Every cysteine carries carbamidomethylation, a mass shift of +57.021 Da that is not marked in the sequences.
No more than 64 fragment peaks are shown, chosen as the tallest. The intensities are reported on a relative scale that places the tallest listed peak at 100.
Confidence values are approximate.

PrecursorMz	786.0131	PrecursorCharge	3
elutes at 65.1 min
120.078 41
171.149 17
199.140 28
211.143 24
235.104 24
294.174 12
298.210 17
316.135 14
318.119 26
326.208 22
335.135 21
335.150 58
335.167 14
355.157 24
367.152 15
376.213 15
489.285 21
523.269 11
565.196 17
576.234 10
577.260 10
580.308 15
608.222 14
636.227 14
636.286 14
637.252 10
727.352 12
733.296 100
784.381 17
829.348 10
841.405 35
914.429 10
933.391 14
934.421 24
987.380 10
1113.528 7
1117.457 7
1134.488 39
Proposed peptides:
  LGEPEQSYDDFAASLPADDCR: low
Interpreted peaks: imm F (120.078), y2-NH3 (318.119), y2 (335.150), y6(2+) (367.152), y4 (565.196), y6 (733.296), y7-NH3 (829.348)

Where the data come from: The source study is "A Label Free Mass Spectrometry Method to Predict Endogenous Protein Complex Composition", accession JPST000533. Sample from Arabidopsis thaliana. Digestion enzyme: trypsin.